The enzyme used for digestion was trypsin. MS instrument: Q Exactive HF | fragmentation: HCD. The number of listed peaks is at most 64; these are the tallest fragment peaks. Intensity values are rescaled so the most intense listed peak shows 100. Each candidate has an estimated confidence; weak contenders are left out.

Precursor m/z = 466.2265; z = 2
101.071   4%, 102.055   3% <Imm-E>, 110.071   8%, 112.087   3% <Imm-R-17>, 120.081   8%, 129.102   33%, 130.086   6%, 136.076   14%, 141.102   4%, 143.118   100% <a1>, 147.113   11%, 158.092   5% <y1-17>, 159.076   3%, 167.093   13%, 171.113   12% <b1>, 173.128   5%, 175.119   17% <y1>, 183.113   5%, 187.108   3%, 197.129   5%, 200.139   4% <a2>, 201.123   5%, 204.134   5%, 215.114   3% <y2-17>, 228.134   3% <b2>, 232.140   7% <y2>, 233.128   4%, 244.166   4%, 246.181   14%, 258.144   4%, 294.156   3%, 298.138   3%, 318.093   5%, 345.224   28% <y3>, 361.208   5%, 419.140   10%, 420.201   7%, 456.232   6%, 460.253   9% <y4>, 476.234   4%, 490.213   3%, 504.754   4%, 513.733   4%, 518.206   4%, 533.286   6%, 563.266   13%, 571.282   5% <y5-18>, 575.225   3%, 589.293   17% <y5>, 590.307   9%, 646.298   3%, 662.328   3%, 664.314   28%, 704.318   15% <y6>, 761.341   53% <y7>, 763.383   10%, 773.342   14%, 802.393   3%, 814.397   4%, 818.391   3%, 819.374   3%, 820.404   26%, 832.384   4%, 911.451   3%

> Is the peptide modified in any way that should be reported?
Yes, specifically carbamidomethylation on the N-terminus.

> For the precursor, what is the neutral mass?
That works out to 930.438 Da: (m/z − 1.00728) × 2.

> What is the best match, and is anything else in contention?
[+57.0215]-IGDEDIGR (good)

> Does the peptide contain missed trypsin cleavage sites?
There are none.

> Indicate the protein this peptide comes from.
Peptidyl-prolyl cis-trans isomerase B (PPIB, F6X2E1), residues 52 to 59.